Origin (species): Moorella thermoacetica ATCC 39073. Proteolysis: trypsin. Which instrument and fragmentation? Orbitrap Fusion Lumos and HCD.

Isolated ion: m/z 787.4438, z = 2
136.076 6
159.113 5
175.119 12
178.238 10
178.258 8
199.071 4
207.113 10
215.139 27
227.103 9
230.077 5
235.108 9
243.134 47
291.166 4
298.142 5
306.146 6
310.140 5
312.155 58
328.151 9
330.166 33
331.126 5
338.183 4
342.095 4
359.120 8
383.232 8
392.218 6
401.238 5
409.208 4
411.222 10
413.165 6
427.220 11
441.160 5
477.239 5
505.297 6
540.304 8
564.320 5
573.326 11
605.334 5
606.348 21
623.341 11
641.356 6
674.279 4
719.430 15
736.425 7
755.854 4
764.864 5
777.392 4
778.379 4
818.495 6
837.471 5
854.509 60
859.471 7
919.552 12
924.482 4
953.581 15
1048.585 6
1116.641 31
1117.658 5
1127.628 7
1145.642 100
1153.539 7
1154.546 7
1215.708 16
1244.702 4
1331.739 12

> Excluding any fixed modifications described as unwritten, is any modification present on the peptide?
Modifications to report: none.

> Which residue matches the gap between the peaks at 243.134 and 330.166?
Observed difference: 87.032. Matching residue: serine (S). Residue mass: 87.032.

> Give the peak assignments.
y3+ 291.166
y4+ 392.218
y5+ 505.297
y6+ 606.348
y7+ 719.430
y8+ 818.495
y9+ 919.552
y10+ 1048.585
y11+ 1145.642
y11++ 573.326
y12+ 1244.702
y13+ 1331.739
b2+ 243.134
b3+ 330.166
y8-NH3++ 401.238
y11-H2O+ 1127.628
y11-H2O++ 564.320
b3-H2O+ 312.155
b4-H2O+ 411.222
a2+ 215.139
internal PE 227.103
internal PET-H2O 310.140
internal PET 328.151
internal VPET 427.220
internal PETVI 540.304

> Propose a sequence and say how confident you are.
1) IESVPETVITLTSGK, probable

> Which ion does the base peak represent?
mz=1145.642; ion=y11+; description=the last 11 residues (PETVITLTSGK), charge 1+

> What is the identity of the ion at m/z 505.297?
At m/z 505.297 the ion is y5+, which denotes the last 5 residues (LTSGK), charge 1+.

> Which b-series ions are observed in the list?
b2 and b3.